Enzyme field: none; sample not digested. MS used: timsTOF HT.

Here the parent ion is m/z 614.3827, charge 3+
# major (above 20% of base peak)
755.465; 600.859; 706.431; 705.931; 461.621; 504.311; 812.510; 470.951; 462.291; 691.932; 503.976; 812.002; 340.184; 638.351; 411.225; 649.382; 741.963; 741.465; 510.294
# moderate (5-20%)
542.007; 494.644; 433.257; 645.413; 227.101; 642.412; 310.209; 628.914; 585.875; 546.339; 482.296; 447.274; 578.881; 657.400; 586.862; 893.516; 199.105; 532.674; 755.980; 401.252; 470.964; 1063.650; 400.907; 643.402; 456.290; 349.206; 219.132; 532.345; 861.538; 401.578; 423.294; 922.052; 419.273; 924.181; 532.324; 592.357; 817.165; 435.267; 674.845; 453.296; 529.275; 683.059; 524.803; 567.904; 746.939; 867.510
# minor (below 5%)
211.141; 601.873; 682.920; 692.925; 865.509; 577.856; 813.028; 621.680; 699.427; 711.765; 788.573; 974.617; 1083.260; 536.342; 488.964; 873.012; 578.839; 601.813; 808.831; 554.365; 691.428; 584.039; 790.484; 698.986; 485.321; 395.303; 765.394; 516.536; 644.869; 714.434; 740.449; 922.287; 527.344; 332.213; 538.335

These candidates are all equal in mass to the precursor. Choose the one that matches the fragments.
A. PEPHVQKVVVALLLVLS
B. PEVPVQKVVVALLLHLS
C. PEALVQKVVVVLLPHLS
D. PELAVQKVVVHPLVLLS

Option D: PELAVQKVVVHPLVLLS.

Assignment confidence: firm, 99%
Identified fragments:
199.105  a2
219.132  y2
227.101  b2
310.209  internal-PLV
332.213  y3
340.184  b3
411.225  b4
423.294  internal-PLVL
433.257  b8++
435.267  internal-VVVH
482.296  a5
510.294  b5
532.324  b10++
600.859  b11++
638.351  b6
649.382  b12++
705.931  b13++
706.431  b13++ isotope
746.939  b14-NH3++
755.465  b14++
812.002  b15++
812.510  b15++ isotope
865.509  b8
1063.650  b10